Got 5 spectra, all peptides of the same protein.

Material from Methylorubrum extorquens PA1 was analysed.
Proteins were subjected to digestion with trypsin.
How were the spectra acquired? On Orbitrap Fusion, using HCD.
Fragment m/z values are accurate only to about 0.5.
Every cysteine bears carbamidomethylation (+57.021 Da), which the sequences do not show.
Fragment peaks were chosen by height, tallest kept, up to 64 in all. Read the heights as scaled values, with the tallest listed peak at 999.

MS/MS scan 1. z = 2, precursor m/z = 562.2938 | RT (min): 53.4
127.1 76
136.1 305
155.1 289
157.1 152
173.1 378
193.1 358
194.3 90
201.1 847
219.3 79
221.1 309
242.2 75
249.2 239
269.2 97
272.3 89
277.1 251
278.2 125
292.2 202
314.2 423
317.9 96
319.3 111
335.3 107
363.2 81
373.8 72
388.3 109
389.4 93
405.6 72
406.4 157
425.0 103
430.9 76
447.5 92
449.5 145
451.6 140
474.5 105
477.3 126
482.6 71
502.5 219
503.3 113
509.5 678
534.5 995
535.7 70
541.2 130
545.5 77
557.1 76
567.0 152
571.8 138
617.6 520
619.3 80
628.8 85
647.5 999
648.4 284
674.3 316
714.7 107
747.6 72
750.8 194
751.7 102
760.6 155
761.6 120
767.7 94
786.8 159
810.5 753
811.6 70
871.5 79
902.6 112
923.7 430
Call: AELYLGAAGMK, 0.99
Peak labels:
127.1 76 unknown
136.1 305 immonium Y
155.1 289 unknown
157.1 152 unknown
173.1 378 a2
193.1 358 unknown
194.3 90 unknown
201.1 847 b2
219.3 79 unknown
221.1 309 unknown
242.2 75 unknown
249.2 239 unknown
269.2 97 unknown
272.3 89 unknown
277.1 251 unknown
278.2 125 unknown
292.2 202 unknown
314.2 423 b3
317.9 96 unknown
319.3 111 unknown
335.3 107 y3
363.2 81 unknown
373.8 72 unknown
388.3 109 y4-H2O
389.4 93 unknown
405.6 72 unknown
406.4 157 y4
425.0 103 unknown
430.9 76 unknown
447.5 92 unknown
449.5 145 a4
451.6 140 unknown
474.5 105 unknown
477.3 126 b4 or y5
482.6 71 unknown
502.5 219 unknown
503.3 113 unknown
509.5 678 unknown
534.5 995 y6
535.7 70 unknown
541.2 130 unknown
545.5 77 unknown
557.1 76 unknown
567.0 152 unknown
571.8 138 unknown
617.6 520 unknown
619.3 80 unknown
628.8 85 unknown
647.5 999 y7
648.4 284 y7 M+1
674.3 316 unknown
714.7 107 unknown
747.6 72 unknown
750.8 194 unknown
751.7 102 unknown
760.6 155 unknown
761.6 120 unknown
767.7 94 unknown
786.8 159 unknown
810.5 753 y8
811.6 70 y8 M+1
871.5 79 unknown
902.6 112 unknown
923.7 430 y9

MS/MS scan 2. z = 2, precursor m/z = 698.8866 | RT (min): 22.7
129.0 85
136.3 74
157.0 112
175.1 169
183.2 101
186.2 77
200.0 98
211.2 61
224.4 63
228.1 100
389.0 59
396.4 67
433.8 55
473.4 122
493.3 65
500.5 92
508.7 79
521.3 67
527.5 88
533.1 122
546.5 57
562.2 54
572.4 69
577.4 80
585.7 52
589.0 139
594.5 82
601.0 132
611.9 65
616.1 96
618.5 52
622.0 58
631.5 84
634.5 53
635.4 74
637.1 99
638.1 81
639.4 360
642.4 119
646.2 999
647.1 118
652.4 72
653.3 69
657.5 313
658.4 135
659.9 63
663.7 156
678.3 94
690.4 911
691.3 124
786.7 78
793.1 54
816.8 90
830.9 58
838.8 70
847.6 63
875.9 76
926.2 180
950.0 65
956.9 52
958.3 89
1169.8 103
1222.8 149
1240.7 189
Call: RAPAVVIQGSNER, 0.99
Peak labels:
129.0 85 a1
136.3 74 unknown
157.0 112 y1-H2O
175.1 169 y1
183.2 101 unknown
186.2 77 unknown
200.0 98 a2
211.2 61 b2-NH3
224.4 63 unknown
228.1 100 b2
389.0 59 unknown
396.4 67 b4
433.8 55 unknown
473.4 122 unknown
493.3 65 unknown
500.5 92 unknown
508.7 79 unknown
521.3 67 unknown
527.5 88 unknown
533.1 122 unknown
546.5 57 unknown
562.2 54 y5
572.4 69 unknown
577.4 80 b6-NH3
585.7 52 unknown
589.0 139 unknown
594.5 82 b6
601.0 132 unknown
611.9 65 unknown
616.1 96 unknown
618.5 52 unknown
622.0 58 unknown
631.5 84 unknown
634.5 53 unknown
635.4 74 unknown
637.1 99 unknown
638.1 81 unknown
639.4 360 unknown
642.4 119 unknown
646.2 999 unknown
647.1 118 unknown
652.4 72 unknown
653.3 69 unknown
657.5 313 unknown
658.4 135 unknown
659.9 63 unknown
663.7 156 unknown
678.3 94 unknown
690.4 911 y6
691.3 124 y6 M+1
786.7 78 unknown
793.1 54 unknown
816.8 90 unknown
830.9 58 unknown
838.8 70 unknown
847.6 63 unknown
875.9 76 unknown
926.2 180 unknown
950.0 65 unknown
956.9 52 unknown
958.3 89 unknown
1169.8 103 y11
1222.8 149 b12
1240.7 189 y12

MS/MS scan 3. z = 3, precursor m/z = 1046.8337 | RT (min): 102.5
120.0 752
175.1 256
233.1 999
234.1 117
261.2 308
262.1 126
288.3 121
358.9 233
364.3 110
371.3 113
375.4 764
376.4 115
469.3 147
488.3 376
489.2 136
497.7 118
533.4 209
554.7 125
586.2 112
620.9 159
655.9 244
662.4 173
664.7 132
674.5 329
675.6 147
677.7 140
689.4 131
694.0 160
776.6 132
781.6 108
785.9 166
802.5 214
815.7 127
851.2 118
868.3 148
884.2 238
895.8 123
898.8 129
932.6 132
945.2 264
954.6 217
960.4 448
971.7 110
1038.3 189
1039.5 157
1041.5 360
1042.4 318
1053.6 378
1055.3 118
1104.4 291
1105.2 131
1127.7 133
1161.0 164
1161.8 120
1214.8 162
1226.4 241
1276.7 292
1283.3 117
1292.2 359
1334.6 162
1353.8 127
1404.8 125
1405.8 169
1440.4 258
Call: FLPDLDRPNEGVFSFQDDDEQWLSLR, 0.99
Peak labels:
120.0 752 immonium F
175.1 256 y1
233.1 999 a2
234.1 117 unknown
261.2 308 b2
262.1 126 unknown
288.3 121 y2
358.9 233 unknown
364.3 110 unknown
371.3 113 unknown
375.4 764 y3
376.4 115 y3 M+1
469.3 147 unknown
488.3 376 y4
489.2 136 y4 M+1
497.7 118 unknown
533.4 209 unknown
554.7 125 unknown
586.2 112 unknown
620.9 159 unknown
655.9 244 unknown
662.4 173 unknown
664.7 132 unknown
674.5 329 y5
675.6 147 y5 M+1
677.7 140 b12(2+)
689.4 131 unknown
694.0 160 unknown
776.6 132 y12(2+)
781.6 108 unknown
785.9 166 unknown
802.5 214 y6
815.7 127 unknown
851.2 118 unknown
868.3 148 b15(2+)
884.2 238 unknown
895.8 123 unknown
898.8 129 unknown
932.6 132 unknown
945.2 264 unknown
954.6 217 b8
960.4 448 y24(3+)
971.7 110 y16(2+)
1038.3 189 b18-H2O(2+)
1039.5 157 unknown
1041.5 360 unknown
1042.4 318 unknown
1053.6 378 unknown
1055.3 118 unknown
1104.4 291 b19(2+)
1105.2 131 unknown
1127.7 133 unknown
1161.0 164 unknown
1161.8 120 unknown
1214.8 162 unknown
1226.4 241 unknown
1276.7 292 y10
1283.3 117 unknown
1292.2 359 unknown
1334.6 162 unknown
1353.8 127 b12
1404.8 125 y11
1405.8 169 unknown
1440.4 258 unknown

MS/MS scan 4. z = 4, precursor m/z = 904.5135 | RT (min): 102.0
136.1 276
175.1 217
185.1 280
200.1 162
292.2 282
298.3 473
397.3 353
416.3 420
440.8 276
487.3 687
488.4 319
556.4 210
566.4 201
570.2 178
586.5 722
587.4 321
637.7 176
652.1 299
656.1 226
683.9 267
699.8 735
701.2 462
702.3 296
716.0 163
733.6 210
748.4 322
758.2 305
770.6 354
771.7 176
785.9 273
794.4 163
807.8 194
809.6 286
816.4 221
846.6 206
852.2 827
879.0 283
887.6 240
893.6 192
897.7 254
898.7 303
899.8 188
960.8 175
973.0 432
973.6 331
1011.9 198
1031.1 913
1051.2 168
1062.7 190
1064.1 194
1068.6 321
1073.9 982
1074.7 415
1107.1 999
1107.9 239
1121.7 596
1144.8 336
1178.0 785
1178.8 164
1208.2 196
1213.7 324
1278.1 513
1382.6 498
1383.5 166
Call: SPLVEGAAKPGPVVVLVLDRENIAEYQALVAQLR, 0.99
Peak labels:
136.1 276 immonium Y
175.1 217 y1
185.1 280 b2
200.1 162 unknown
292.2 282 unknown
298.3 473 b3
397.3 353 b4
416.3 420 y3
440.8 276 unknown
487.3 687 y4
488.4 319 unknown
556.4 210 unknown
566.4 201 unknown
570.2 178 unknown
586.5 722 y5
587.4 321 y5 M+1
637.7 176 unknown
652.1 299 b14(2+)
656.1 226 unknown
683.9 267 unknown
699.8 735 y6
701.2 462 unknown
702.3 296 unknown
716.0 163 unknown
733.6 210 unknown
748.4 322 unknown
758.2 305 b16(2+)
770.6 354 y7
771.7 176 y7 M+1
785.9 273 b23(3+)
794.4 163 unknown
807.8 194 b17(2+)
809.6 286 y14(2+) or b24(3+)
816.4 221 unknown
846.6 206 unknown
852.2 827 unknown
879.0 283 unknown
887.6 240 y15(2+)
893.6 192 unknown
897.7 254 unknown
898.7 303 y8
899.8 188 y8 M+1
960.8 175 unknown
973.0 432 b28(3+)
973.6 331 unknown
1011.9 198 y28(3+)
1031.1 913 unknown
1051.2 168 y18(2+)
1062.7 190 unknown
1064.1 194 b21(2+)
1068.6 321 unknown
1073.9 982 y30(3+)
1074.7 415 unknown
1107.1 999 unknown
1107.9 239 unknown
1121.7 596 unknown
1144.8 336 y32(3+)
1178.0 785 b23(2+)
1178.8 164 unknown
1208.2 196 unknown
1213.7 324 b24(2+)
1278.1 513 b25(2+)
1382.6 498 unknown
1383.5 166 unknown

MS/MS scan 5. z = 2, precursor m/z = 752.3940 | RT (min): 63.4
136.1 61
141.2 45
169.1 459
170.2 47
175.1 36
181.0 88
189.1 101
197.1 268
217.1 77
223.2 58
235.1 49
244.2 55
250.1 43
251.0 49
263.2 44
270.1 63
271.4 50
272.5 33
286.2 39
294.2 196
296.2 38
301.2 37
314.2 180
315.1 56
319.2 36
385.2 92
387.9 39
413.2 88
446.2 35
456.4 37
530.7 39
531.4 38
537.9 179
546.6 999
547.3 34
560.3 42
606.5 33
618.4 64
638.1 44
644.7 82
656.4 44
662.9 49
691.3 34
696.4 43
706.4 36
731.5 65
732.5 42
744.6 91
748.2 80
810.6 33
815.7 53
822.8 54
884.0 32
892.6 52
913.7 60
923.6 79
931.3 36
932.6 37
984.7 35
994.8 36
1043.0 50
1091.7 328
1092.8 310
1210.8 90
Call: SEPVPATGFSIGVSR, 0.99
Peak labels:
136.1 61 unknown
141.2 45 unknown
169.1 459 unknown
170.2 47 unknown
175.1 36 y1
181.0 88 unknown
189.1 101 a2
197.1 268 unknown
217.1 77 b2
223.2 58 unknown
235.1 49 unknown
244.2 55 y2-H2O
250.1 43 unknown
251.0 49 unknown
263.2 44 unknown
270.1 63 unknown
271.4 50 unknown
272.5 33 unknown
286.2 39 a3
294.2 196 unknown
296.2 38 b3-H2O
301.2 37 unknown
314.2 180 b3
315.1 56 unknown
319.2 36 unknown
385.2 92 a4
387.9 39 unknown
413.2 88 b4
446.2 35 unknown
456.4 37 unknown
530.7 39 unknown
531.4 38 y5
537.9 179 unknown
546.6 999 y11(2+)
547.3 34 unknown
560.3 42 unknown
606.5 33 unknown
618.4 64 y6
638.1 44 unknown
644.7 82 y13(2+)
656.4 44 unknown
662.9 49 unknown
691.3 34 unknown
696.4 43 unknown
706.4 36 unknown
731.5 65 unknown
732.5 42 unknown
744.6 91 unknown
748.2 80 unknown
810.6 33 unknown
815.7 53 unknown
822.8 54 unknown
884.0 32 unknown
892.6 52 unknown
913.7 60 unknown
923.6 79 y9
931.3 36 unknown
932.6 37 unknown
984.7 35 unknown
994.8 36 unknown
1043.0 50 unknown
1091.7 328 y11
1092.8 310 unknown
1210.8 90 unknown

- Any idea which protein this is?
  Histidine--tRNA ligase (hisS, A0AAX3WJ73).

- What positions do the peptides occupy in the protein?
  FLPDLDRPNEGVFSFQDDDEQWLSLR (59-84), SEPVPATGFSIGVSR (354-368), SPLVEGAAKPGPVVVLVLDRENIAEYQALVAQLR (378-411), AELYLGAAGMK (417-427), RAPAVVIQGSNER (437-449).

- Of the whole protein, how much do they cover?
  Covered residues: 99/503 (20%).